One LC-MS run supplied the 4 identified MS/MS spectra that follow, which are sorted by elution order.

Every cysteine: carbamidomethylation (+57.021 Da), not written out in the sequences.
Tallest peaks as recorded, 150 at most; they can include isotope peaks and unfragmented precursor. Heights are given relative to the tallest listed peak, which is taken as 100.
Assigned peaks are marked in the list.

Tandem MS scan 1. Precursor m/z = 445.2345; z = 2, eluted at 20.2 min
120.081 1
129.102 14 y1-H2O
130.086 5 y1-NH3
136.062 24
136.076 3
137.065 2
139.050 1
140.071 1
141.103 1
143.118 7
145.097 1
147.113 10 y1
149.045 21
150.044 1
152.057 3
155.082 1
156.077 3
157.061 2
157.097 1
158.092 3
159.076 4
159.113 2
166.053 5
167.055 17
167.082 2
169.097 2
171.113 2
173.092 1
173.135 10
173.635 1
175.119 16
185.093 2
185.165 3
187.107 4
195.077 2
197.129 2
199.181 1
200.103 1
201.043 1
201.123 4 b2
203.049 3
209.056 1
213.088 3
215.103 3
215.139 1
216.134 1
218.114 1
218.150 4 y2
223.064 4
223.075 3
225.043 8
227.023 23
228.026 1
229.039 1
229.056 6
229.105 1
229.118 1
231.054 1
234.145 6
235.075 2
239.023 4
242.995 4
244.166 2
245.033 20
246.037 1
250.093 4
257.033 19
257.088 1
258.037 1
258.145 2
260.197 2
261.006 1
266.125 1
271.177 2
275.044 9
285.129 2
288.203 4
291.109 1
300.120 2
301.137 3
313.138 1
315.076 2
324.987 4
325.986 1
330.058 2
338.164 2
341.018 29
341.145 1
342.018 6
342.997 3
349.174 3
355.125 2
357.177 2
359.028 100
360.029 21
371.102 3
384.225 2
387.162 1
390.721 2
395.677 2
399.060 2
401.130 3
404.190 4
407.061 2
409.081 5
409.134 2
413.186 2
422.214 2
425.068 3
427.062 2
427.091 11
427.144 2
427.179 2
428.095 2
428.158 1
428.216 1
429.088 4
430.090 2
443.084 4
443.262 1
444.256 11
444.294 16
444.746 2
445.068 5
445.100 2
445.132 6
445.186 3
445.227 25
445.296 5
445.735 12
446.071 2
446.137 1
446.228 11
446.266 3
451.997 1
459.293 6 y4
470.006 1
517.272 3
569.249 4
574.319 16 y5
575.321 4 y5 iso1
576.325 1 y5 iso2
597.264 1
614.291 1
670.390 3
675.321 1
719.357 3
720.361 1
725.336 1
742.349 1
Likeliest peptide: TVDDLQAK
Confidence in the match: 90%

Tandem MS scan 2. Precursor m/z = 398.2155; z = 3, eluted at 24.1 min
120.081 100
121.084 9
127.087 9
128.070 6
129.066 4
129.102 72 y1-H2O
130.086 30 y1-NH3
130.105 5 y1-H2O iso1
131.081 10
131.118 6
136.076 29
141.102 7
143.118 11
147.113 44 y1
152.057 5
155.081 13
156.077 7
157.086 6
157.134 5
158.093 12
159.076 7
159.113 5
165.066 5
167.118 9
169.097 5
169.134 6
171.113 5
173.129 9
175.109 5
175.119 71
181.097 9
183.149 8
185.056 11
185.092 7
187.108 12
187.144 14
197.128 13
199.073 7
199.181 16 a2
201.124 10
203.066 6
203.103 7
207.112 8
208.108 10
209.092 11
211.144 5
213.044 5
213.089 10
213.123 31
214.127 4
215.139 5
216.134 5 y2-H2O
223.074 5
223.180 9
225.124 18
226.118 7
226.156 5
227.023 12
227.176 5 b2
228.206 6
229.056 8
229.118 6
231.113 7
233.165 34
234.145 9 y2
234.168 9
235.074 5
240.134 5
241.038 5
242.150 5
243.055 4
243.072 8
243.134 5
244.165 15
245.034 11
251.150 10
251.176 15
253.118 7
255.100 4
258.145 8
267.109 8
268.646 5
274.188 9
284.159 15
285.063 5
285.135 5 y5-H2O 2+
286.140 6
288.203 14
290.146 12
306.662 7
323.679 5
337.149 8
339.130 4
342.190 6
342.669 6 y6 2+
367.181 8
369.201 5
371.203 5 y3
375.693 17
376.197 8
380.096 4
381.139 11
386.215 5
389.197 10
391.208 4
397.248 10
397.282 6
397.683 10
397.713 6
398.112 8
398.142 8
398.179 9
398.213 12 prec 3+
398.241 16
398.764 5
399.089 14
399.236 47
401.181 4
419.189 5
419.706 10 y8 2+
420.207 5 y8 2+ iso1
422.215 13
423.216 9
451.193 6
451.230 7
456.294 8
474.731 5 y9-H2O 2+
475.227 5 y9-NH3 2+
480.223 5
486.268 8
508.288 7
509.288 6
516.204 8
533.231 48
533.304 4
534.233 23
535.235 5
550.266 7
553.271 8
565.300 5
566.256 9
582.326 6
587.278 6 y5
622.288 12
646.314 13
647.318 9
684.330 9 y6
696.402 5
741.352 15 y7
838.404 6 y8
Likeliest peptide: LLQPGPSEHSK
Confidence in the match: 90%

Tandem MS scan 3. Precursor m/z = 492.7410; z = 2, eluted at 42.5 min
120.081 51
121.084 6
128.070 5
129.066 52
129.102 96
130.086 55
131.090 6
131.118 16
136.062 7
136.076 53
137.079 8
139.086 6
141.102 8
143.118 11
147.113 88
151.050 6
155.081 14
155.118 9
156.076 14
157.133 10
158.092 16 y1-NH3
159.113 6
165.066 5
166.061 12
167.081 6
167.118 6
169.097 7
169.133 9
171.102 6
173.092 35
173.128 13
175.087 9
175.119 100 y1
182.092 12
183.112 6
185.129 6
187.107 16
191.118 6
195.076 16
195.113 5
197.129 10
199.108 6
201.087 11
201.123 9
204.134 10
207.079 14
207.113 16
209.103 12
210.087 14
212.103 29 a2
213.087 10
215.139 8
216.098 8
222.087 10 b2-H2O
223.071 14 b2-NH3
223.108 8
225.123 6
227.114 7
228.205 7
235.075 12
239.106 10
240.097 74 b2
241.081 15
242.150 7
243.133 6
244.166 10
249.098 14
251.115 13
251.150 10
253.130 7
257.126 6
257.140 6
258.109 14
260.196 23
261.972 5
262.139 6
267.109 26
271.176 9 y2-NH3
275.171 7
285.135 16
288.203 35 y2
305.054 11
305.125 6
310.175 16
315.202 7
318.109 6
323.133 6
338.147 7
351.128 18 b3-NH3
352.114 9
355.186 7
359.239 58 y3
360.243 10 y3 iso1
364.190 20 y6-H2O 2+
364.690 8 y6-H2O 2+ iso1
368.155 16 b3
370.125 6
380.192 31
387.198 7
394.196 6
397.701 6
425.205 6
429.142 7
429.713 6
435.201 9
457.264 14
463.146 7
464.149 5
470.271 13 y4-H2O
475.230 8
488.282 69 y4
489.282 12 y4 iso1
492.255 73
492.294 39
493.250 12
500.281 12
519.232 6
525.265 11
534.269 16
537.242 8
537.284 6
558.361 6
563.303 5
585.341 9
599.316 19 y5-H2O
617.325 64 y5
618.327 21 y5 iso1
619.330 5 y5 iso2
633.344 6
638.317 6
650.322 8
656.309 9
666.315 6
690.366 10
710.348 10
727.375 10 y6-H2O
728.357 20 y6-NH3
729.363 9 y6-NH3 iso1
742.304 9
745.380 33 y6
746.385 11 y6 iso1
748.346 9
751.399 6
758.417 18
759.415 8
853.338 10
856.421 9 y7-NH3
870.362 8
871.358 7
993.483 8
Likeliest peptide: (-17.03)-QQQEEALR
Confidence in the match: 99%

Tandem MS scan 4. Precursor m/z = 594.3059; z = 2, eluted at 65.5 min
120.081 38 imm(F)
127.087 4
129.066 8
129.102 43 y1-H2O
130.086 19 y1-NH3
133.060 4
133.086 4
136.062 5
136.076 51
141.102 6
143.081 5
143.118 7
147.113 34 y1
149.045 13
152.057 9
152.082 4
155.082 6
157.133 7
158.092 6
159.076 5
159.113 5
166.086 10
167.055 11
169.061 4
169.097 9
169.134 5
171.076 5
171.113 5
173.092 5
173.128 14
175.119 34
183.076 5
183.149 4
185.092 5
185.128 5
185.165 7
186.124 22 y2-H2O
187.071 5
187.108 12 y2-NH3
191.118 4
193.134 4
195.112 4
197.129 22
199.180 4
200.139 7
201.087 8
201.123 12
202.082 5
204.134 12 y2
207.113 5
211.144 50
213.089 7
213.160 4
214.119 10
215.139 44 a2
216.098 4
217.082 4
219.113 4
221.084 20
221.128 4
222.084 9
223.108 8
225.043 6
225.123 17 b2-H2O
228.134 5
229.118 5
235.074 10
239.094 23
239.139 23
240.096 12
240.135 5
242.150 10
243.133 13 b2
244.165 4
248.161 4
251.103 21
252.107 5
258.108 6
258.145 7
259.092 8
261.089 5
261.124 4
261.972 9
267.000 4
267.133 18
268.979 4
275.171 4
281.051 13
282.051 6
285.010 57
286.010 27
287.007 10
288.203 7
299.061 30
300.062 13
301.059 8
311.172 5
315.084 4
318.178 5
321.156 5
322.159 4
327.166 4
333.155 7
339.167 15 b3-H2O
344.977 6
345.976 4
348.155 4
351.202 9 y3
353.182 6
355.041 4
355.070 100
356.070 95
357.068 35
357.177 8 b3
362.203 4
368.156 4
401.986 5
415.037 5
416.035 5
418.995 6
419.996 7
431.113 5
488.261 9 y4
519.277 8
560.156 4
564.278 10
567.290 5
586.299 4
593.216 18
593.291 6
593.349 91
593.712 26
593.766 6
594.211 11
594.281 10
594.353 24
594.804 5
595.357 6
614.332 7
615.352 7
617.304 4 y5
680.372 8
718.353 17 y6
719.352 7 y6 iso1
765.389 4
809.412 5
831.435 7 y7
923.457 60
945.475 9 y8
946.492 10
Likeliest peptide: ELNLTEHFGK
Confidence in the match: 99%

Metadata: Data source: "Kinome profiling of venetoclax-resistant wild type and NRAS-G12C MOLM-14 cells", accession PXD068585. Organism: Homo sapiens. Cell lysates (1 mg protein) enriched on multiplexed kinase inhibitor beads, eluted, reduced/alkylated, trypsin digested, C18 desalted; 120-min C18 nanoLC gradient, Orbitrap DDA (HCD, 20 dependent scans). Digested with trypsin. The peptide ions were fragmented by HCD; the mass spectrometer was Q Exactive HF.